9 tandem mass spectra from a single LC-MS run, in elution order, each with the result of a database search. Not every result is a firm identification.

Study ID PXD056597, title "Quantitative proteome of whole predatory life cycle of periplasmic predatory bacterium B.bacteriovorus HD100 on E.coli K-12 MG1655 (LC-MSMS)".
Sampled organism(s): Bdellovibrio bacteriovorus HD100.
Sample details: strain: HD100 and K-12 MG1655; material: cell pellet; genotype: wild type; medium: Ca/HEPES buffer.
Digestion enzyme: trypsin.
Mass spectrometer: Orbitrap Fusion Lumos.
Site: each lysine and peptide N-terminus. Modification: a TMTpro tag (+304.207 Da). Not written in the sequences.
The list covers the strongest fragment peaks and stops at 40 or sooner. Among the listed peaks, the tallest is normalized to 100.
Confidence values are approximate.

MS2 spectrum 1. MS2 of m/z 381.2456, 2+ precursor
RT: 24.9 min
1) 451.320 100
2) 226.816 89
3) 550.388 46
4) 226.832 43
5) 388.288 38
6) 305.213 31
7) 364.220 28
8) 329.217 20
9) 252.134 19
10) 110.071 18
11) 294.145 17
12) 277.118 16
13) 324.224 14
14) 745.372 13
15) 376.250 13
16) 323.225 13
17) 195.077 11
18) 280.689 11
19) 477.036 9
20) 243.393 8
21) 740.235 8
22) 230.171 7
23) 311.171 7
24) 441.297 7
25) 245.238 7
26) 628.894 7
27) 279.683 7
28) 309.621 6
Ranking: unidentified

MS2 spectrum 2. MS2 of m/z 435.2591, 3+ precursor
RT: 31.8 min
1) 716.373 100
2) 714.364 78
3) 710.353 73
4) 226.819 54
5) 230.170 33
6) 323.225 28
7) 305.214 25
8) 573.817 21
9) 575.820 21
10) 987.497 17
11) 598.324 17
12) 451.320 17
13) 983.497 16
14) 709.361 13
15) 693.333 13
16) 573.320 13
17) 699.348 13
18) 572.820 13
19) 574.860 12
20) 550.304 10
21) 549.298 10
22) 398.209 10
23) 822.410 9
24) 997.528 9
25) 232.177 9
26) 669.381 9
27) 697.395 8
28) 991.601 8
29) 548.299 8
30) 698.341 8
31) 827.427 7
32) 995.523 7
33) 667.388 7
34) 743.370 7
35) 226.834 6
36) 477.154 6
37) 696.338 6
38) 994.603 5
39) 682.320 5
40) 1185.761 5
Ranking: unidentified

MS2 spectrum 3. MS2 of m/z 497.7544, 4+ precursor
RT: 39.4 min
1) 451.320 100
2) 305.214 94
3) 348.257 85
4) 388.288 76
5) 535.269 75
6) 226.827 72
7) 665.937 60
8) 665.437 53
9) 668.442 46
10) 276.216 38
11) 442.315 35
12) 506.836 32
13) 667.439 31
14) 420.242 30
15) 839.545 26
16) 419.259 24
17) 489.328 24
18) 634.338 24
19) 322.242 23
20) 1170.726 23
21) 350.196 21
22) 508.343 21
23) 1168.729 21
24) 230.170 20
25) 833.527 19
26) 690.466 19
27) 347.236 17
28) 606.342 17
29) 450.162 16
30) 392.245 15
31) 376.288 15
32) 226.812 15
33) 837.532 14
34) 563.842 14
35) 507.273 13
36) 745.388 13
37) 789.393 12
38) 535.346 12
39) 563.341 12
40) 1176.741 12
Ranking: none found

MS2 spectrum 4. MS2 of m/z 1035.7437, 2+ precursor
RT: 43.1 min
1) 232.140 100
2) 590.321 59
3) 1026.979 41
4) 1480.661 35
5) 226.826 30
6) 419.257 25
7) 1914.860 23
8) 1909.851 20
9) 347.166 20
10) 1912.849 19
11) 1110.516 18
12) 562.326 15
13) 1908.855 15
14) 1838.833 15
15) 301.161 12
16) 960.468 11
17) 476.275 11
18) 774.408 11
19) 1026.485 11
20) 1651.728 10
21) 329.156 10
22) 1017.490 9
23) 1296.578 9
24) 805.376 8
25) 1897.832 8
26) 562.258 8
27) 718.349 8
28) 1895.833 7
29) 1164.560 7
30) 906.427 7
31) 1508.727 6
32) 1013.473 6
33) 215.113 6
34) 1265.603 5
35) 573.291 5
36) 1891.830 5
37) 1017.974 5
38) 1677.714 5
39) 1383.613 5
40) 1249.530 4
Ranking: unassigned

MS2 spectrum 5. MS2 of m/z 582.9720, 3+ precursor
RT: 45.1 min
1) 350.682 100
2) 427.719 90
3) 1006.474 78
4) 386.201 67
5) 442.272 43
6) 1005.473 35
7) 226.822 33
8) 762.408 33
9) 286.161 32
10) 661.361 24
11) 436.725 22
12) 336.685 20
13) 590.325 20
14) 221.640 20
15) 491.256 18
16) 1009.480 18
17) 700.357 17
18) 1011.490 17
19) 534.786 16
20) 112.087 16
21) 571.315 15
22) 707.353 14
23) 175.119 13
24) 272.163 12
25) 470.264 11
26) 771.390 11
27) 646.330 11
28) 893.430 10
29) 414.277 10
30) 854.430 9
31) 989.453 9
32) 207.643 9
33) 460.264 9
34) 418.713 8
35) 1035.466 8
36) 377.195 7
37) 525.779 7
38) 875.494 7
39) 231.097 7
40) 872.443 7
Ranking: none found

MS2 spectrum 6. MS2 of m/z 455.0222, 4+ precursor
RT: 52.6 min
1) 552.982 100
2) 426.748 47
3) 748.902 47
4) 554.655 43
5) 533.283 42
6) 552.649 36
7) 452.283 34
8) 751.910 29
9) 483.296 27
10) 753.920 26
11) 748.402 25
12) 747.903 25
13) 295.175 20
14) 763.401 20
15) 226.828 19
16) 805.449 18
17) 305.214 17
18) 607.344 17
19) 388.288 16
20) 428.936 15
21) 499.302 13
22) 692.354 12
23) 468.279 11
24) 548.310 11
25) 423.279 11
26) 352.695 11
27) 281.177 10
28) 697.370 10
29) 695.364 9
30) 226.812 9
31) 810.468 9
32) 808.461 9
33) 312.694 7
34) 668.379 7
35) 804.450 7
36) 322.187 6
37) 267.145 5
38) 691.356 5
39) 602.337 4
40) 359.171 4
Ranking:
#1 YRLDKPNFR (prob. 75%)
#2 something else (prob. 25%)
Identified fragments:
1) 552.982 100 <unassigned>
2) 426.748 47 <b4^2+>
3) 748.902 47 <unassigned>
4) 554.655 43 <unassigned>
5) 533.283 42 <y4>
6) 552.649 36 <unassigned>
7) 452.283 34 <unassigned>
8) 751.910 29 <unassigned>
9) 483.296 27 <y5^2+>
10) 753.920 26 <unassigned>
11) 748.402 25 <unassigned>
12) 747.903 25 <unassigned>
13) 295.175 20 <unassigned>
14) 763.401 20 <unassigned>
15) 226.828 19 <unassigned>
16) 805.449 18 <unassigned>
17) 305.214 17 <cleaved tag>
18) 607.344 17 <unassigned>
19) 388.288 16 <unassigned>
20) 428.936 15 <b5^3+>
21) 499.302 13 <b7^3+>
22) 692.354 12 <unassigned>
23) 468.279 11 <b1>
24) 548.310 11 <unassigned>
25) 423.279 11 <unassigned>
26) 352.695 11 <unassigned>
27) 281.177 10 <unassigned>
28) 697.370 10 <unassigned>
29) 695.364 9 <unassigned>
30) 226.812 9 <unassigned>
31) 810.468 9 <unassigned>
32) 808.461 9 <unassigned>
33) 312.694 7 <b2^2+>
34) 668.379 7 <unassigned>
35) 804.450 7 <unassigned>
36) 322.187 6 <y2>
37) 267.145 5 <y4^2+>
38) 691.356 5 <unassigned>
39) 602.337 4 <unassigned>
40) 359.171 4 <int(PNF)>

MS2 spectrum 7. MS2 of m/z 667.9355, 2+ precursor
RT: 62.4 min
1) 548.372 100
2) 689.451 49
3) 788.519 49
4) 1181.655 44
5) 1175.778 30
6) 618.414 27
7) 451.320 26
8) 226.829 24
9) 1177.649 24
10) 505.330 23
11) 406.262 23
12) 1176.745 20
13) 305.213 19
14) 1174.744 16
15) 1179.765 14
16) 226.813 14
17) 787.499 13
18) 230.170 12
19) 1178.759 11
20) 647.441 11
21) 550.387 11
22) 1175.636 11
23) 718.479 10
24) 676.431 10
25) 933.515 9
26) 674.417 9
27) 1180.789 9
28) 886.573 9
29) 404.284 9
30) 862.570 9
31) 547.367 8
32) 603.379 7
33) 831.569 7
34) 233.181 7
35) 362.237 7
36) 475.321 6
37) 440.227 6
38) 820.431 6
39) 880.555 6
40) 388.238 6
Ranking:
#1 GLALAGPK (prob. 70%)
#2 something else (prob. 30%)
Identified fragments:
1) 548.372 100 <y2>
2) 689.451 49 <unassigned>
3) 788.519 49 <unassigned>
4) 1181.655 44 <unassigned>
5) 1175.778 30 <unassigned>
6) 618.414 27 <unassigned>
7) 451.320 26 <y1>
8) 226.829 24 <unassigned>
9) 1177.649 24 <unassigned>
10) 505.330 23 <unassigned>
11) 406.262 23 <unassigned>
12) 1176.745 20 <unassigned>
13) 305.213 19 <cleaved tag>
14) 1174.744 16 <unassigned>
15) 1179.765 14 <unassigned>
16) 226.813 14 <unassigned>
17) 787.499 13 <b6>
18) 230.170 12 <unassigned>
19) 1178.759 11 <unassigned>
20) 647.441 11 <unassigned>
21) 550.387 11 <unassigned>
22) 1175.636 11 <unassigned>
23) 718.479 10 <unassigned>
24) 676.431 10 <y4>
25) 933.515 9 <unassigned>
26) 674.417 9 <unassigned>
27) 1180.789 9 <unassigned>
28) 886.573 9 <unassigned>
29) 404.284 9 <unassigned>
30) 862.570 9 <unassigned>
31) 547.367 8 <unassigned>
32) 603.379 7 <unassigned>
33) 831.569 7 <unassigned>
34) 233.181 7 <unassigned>
35) 362.237 7 <b1>
36) 475.321 6 <b2>
37) 440.227 6 <unassigned>
38) 820.431 6 <unassigned>
39) 880.555 6 <unassigned>
40) 388.238 6 <unassigned>

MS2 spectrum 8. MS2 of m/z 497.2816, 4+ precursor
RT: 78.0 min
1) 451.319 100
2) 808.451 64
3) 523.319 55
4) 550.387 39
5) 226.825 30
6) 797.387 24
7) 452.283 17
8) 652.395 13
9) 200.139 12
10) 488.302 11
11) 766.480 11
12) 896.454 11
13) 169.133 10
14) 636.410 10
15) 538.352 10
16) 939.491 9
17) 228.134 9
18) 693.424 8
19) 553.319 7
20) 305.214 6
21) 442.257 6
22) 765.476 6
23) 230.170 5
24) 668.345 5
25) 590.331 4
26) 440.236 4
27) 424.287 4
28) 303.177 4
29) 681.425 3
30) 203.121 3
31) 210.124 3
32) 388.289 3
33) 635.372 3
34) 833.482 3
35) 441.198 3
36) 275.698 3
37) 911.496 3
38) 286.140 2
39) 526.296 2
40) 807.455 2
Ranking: unassigned

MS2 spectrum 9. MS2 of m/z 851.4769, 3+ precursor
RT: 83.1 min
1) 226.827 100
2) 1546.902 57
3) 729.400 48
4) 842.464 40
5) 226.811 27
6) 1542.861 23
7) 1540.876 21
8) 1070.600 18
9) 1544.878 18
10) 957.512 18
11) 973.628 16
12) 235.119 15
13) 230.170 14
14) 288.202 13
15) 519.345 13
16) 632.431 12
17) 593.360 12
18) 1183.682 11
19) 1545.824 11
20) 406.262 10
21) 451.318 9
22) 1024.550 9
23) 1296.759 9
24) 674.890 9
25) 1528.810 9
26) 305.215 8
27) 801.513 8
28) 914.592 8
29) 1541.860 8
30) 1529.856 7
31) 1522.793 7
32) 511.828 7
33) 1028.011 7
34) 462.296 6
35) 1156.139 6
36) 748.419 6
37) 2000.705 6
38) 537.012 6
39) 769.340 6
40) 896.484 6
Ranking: none found
Part of the spectrum fits: TLLIIDANLGQAR/2 at m/z 851.51, with b2 519.345, b3 632.431, y7 729.400, y9 957.512, b6 973.628, y10 1070.600, y11 1183.682, y12 1296.759